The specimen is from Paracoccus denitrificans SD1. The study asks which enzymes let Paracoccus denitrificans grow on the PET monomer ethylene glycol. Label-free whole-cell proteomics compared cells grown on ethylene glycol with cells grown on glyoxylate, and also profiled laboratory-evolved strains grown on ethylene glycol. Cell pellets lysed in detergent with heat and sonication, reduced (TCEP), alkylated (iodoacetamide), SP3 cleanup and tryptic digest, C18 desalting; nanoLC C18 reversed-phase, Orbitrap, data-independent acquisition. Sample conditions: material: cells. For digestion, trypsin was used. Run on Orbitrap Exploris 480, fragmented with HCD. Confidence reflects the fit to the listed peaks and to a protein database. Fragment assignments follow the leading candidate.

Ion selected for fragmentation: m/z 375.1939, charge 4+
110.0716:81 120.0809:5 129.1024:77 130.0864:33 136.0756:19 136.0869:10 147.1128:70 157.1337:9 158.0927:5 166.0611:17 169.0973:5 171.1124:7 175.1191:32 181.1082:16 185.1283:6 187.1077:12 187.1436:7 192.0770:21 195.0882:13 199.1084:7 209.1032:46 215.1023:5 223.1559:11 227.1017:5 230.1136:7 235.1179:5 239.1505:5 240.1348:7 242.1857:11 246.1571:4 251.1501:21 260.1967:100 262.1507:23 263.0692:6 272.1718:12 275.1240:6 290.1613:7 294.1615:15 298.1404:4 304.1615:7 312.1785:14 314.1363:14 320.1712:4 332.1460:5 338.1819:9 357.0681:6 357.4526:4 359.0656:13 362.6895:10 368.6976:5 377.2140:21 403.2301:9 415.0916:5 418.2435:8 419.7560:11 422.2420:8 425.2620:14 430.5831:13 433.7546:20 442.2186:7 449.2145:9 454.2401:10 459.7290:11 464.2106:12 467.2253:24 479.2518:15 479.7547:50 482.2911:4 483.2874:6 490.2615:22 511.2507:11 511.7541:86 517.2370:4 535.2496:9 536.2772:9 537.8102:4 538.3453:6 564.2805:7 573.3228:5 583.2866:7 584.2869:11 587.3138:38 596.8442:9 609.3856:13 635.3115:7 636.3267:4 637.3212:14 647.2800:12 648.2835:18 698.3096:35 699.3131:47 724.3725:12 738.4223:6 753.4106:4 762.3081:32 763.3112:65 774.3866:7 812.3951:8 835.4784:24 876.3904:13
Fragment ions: [(175.1191, "y1"), (304.1615, "y2"), (403.2301, "y3"), (490.2615, "y4"), (587.3138, "y5"), (294.1615, "y5++"), (724.3725, "y6"), (362.6895, "y6++"), (459.7290, "y8++"), (454.2401, "y12+++"), (251.1501, "b2"), (338.1819, "b3"), (467.2253, "b4"), (774.3866, "b7"), (158.0927, "y1-NH3"), (320.1712, "b3-H2O"), (449.2145, "b4-H2O"), (223.1559, "a2"), (332.1460, "int GHH"), (110.0716, "imm H")]
First choice: HLSELGHHPSVER (confident, 99%)
PTMs: none; Chemical formula: C64H100N22O20; Monoisotopic mass: 1496.7484 Da; Precursor mass error: -1.3 ppm; Matched intensity: 21%; Cleavages seen: 11 of 12; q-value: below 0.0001; Stretches of unproven order: G6-H7